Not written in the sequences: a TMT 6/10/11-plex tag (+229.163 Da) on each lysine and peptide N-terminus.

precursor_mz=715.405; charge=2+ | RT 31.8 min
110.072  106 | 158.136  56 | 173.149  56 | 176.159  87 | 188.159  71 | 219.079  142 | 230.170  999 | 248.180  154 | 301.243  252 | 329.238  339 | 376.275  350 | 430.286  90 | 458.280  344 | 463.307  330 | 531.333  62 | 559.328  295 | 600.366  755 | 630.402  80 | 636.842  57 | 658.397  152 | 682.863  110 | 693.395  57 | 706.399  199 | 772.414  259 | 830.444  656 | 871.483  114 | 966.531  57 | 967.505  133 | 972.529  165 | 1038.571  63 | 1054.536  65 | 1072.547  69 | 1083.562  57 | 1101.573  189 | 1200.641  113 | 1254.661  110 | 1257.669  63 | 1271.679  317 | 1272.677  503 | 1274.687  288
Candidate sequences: {"VETVGDHSK": "99%"}
Modified residues: only the fixed ones
Theoretical neutral mass: 1428.7978 Da
Bond coverage: 7 of 8
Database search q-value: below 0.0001
Protein: Myomesin 2 (MYOM2, F7AS17)
Marked peaks: {"intact tag": 230.170, "y(3)": 600.366, "b(6)": 830.444, "y(1)": 376.275, "b(2)": 458.280, "b(1)": 329.238, "y(2)": 463.307, "b(3)": 559.328, "y(5)": 772.414, "a(1)": 301.243, "prec-H2O²⁺": 706.399, "y(8)": 1101.573, "y(7)": 972.529, "b(4)": 658.397, "b(7)": 967.505, "y(6)": 871.483, "imm H": 110.072, "a(2)": 430.286, "a(4)": 630.402, "b(8)": 1054.536, "a(3)": 531.333, "y(8)-H2O": 1083.562}

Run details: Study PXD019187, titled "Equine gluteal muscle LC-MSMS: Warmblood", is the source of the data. In terms of species, the sample is from Equus caballus. The study asks which molecular changes drive myofibrillar myopathy (MFM) in Warmblood horses. Gluteus medius biopsies from 5 MFM and 4 control Warmblood horses were profiled by TMT10 quantitative proteomics alongside a separate mRNA-seq dataset. Sample details: strain: Warmblood; material: gluteus medius muscle; mixed groups: myofibrillar myopathy and control horses in one TMT10 set; extract: RIPA buffer protein extract, tryptic peptides. Peptides were produced with trypsin as the protease. These spectra were measured on Q Exactive HF.